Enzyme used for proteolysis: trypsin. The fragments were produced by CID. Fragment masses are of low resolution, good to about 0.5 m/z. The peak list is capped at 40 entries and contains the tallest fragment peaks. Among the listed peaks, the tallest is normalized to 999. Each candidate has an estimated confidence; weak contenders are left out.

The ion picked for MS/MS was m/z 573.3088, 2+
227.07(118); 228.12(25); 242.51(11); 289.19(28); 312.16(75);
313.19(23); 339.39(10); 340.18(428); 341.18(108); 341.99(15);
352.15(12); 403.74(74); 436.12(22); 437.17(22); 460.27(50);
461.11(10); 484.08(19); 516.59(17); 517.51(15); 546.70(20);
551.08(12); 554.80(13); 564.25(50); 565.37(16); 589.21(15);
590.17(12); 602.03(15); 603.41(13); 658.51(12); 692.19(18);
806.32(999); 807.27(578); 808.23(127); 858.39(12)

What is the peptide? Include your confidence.
[+42.0106]-ALIPSWFGGR (0.99)

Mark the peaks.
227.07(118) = b2; 228.12(25) = ?; 242.51(11) = ?; 289.19(28) = y3; 312.16(75) = a3;
313.19(23) = ?; 339.39(10) = ?; 340.18(428) = b3; 341.18(108) = ?; 341.99(15) = ?;
352.15(12) = ?; 403.74(74) = y7^2+; 436.12(22) = y4; 437.17(22) = b4; 460.27(50) = y8^2+;
461.11(10) = ?; 484.08(19) = ?; 516.59(17) = ?; 517.51(15) = ?; 546.70(20) = ?;
551.08(12) = ?; 554.80(13) = ?; 564.25(50) = precursor-H2O^2+; 565.37(16) = ?; 589.21(15) = ?;
590.17(12) = ?; 602.03(15) = ?; 603.41(13) = ?; 658.51(12) = ?; 692.19(18) = ?;
806.32(999) = y7; 807.27(578) = y7 isotope; 808.23(127) = ?; 858.39(12) = ?

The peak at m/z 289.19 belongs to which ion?
Identity of m/z 289.19: y3 - the last 3 residues (GGR), charge 1+.